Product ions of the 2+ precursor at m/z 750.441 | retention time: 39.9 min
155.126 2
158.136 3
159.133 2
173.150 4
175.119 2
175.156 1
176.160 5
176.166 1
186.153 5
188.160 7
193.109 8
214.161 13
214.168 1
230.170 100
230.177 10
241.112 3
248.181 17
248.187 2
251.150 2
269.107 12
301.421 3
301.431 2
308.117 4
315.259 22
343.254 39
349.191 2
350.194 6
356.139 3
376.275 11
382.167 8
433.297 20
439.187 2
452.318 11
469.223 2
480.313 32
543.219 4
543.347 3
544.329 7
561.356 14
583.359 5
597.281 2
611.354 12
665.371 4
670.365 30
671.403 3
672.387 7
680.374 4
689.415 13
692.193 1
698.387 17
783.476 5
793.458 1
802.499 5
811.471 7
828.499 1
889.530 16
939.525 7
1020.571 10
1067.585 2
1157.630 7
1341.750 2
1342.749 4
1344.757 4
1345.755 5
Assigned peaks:
376.28: y1
433.30: y2
561.36: y3
689.42: y4
802.50: y5
889.53: y6
1020.57: y7
1157.63: y8
343.25: b1
480.31: b2
611.35: b3
698.39: b4
811.47: b5
939.53: b6
1067.59: b7
543.35: y3-H2O
544.33: y3-NH3
671.40: y4-H2O
672.39: y4-NH3
680.37: b4-H2O
793.46: b5-H2O
315.26: a1
452.32: a2
583.36: a3
783.48: a5
241.11: internal-HM-CO
269.11: internal-HM
356.14: internal-HMS
469.22: internal-HMSL
230.17: cleaved tag
Ranked matches: {"[TMT6plex]-LHMSLQQGK[TMT6plex]": "99%"}
Mods: a TMT 6/10/11-plex tag on the N-terminus and a TMT 6/10/11-plex tag on K9
Theoretical neutral mass: 1498.8696 Da
Intensity explained: 70%
From protein: BAR/IMD domain-containing adapter protein 2 (Baiap2, Q8BKX1)
Position in protein: 444-452
Measured neutral mass: 1498.867 Da

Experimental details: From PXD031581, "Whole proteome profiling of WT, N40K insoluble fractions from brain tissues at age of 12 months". Material from Mus musculus was analysed. Experimental condition: run type: fraction series; material: hippocampus; time: 12 months of age; extract: RIPA-insoluble fraction (8 M urea, 2% SDS); tmt mix: wild type and N40K transgenic; fraction: 28. Digestion was done with trypsin. Spectra from Q Exactive HF, fragmentation method HCD.